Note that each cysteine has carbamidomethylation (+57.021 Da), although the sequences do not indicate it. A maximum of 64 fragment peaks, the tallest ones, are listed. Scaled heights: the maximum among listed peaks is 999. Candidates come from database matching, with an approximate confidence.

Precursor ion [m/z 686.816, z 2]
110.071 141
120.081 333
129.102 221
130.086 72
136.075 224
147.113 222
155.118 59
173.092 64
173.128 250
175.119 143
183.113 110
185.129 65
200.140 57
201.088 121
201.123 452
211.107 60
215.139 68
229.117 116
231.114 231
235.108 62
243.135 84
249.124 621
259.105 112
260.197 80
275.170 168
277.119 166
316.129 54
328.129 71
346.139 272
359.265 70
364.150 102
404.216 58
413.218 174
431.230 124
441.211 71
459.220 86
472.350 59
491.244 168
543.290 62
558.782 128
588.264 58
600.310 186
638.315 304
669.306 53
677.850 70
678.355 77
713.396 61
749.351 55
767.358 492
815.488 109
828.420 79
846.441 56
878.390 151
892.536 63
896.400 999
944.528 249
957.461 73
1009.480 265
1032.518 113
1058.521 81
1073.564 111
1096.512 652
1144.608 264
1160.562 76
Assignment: EFSIEEFSEGAK
ID confidence: 99%
PTMs: none
Theoretical neutral mass: 1371.6194 Da
Explained intensity: 60%
Observed mass: 1371.617 Da
Order taken from the database: E1-F2, G10-A11
Assignments:
mz,ion
147.113,y1
275.170,y3
404.216,y4
491.244,y5
638.315,y6
767.358,y7
896.400,y8
1009.480,y9
1096.512,y10
277.119,b2
364.150,b3
129.102,y1-H2O
130.086,y1-NH3
200.140,y2-H2O
201.123,y2-NH3
749.351,y7-H2O
878.390,y8-H2O
259.105,b2-H2O
346.139,b3-H2O
459.220,b4-H2O
588.264,b5-H2O
249.124,a2
215.139,int(IE-CO)
235.108,int(FS)
243.135,int(IE)
120.081,F immonium

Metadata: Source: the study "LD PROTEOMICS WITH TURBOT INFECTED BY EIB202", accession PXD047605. Biological source: Scophthalmus maximus. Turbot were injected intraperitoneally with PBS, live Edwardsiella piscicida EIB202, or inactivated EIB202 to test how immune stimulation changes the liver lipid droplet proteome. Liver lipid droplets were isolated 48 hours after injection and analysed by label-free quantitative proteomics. Sample conditions: material: liver lipid droplets; time: 48 hours post-injection; treatment: PBS injection (control). Peptides were produced with trypsin as the protease. The mass spectrometer used was Q Exactive HF, with HCD as the fragmentation method.